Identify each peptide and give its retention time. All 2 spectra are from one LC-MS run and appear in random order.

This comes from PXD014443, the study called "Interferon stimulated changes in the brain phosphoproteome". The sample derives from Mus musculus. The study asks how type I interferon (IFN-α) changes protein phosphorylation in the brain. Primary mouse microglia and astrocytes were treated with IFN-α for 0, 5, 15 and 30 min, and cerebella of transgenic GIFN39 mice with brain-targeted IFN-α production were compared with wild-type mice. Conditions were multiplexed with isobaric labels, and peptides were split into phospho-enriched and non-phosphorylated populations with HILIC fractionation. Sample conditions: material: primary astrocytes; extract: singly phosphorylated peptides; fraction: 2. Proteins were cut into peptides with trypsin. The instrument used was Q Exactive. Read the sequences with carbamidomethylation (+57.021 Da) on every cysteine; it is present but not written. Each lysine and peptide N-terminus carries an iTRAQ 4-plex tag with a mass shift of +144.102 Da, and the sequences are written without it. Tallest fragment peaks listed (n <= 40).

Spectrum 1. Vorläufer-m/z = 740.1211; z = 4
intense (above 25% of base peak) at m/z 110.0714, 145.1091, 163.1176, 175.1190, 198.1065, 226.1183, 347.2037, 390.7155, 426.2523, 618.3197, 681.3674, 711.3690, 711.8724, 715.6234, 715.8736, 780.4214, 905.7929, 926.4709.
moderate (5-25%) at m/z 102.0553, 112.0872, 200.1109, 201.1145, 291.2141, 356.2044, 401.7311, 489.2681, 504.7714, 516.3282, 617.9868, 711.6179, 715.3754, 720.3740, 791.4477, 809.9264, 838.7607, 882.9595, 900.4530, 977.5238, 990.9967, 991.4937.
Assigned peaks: 175.1190 (y1), 347.2037 (y3), 791.4477 (y6), 977.5238 (y7), 489.2681 (y7^2), 882.9595 (y12^2), 926.4709 (y13^2), 617.9868 (y13^3), 990.9967 (y14^2), 356.2044 (b5^2), 809.9264 (y11-17^2), 780.4214 (b6-98), 390.7155 (b6-98^2), 504.7714 (b8-98^2), 715.6234 (parent-98^4), 226.1183 (internal-PQ), 102.0553 (E immonium), 112.0872 (R-17 immonium), 145.1091 (intact tag), 618.3197 (y13^3 isotope), 715.8736 (parent-98^4 isotope), 991.4937 (y14^2 isotope)
Sequences that fit: {"RPQANS[Phospho]VESEQKEEWGKDTAR": "very strong"}
Recorded at 66.0 min

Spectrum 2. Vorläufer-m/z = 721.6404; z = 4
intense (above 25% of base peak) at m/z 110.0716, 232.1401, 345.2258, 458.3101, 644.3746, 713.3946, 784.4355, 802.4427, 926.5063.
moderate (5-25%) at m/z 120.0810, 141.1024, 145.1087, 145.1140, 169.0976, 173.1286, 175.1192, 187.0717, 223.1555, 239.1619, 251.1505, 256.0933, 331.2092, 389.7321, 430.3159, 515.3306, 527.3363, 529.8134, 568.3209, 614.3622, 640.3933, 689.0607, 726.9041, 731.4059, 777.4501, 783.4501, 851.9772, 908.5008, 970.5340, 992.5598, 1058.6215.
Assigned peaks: 175.1192 (y1), 331.2092 (y3), 614.3622 (y6), 926.5063 (y9), 232.1401 (b1), 345.2258 (b2), 458.3101 (b3), 515.3306 (b4), 644.3746 (b5), 731.4059 (b6), 802.4427 (b7), 970.5340 (b9), 908.5008 (y9-18), 726.9041 (y13-98^2), 783.4501 (y14-98^2), 992.5598 (y18-98^2), 713.3946 (b6-18), 784.4355 (b7-18), 430.3159 (a3), 141.1024 (internal-AP-28), 169.0976 (internal-AP), 187.0717 (internal-GE), 223.1555 (internal-LH-28), 251.1505 (internal-LH), 110.0716 (H immonium), 145.1087 (intact tag)
Sequences that fit: {"SLLGESAPALHLNKGT[Phospho]PSQSPVVGR": "very strong"}
Recorded at 116.5 min